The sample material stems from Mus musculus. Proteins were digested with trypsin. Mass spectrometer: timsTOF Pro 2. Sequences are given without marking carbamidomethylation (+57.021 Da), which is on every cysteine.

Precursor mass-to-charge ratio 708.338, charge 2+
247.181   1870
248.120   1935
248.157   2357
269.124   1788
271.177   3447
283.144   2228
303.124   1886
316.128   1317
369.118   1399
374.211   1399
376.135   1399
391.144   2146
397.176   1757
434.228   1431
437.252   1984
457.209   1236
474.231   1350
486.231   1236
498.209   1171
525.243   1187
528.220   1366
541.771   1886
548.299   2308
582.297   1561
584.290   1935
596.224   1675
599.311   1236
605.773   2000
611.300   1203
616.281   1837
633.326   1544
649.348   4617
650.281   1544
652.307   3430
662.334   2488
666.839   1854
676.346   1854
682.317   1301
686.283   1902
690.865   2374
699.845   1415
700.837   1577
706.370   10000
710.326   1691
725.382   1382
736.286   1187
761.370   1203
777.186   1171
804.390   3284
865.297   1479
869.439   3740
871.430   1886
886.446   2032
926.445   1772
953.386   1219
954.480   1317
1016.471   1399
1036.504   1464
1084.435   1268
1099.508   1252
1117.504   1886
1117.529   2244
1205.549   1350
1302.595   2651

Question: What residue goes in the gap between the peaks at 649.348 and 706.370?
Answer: Observed 57.022, residue mass 57.021, matched to glycine (G).

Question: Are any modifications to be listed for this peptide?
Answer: Yes. On the peptide: oxidation on M5.

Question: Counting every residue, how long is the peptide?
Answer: The peptide has 14 residues.

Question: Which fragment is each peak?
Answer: y2 248.157; y6 548.299; y7 649.348; y8 706.370; y9 869.439; y10 1016.471; y11 1117.529; y13 1302.595; b6 710.326; y11-H2O 1099.508; b8-CH4SO 804.390; a3 271.177; a6 682.317; p-CH4SO^2 676.346; p-NH3^2 699.845

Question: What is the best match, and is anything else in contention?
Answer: IGQTM[Oxidation]YGTGSGVTK
How sure: 99%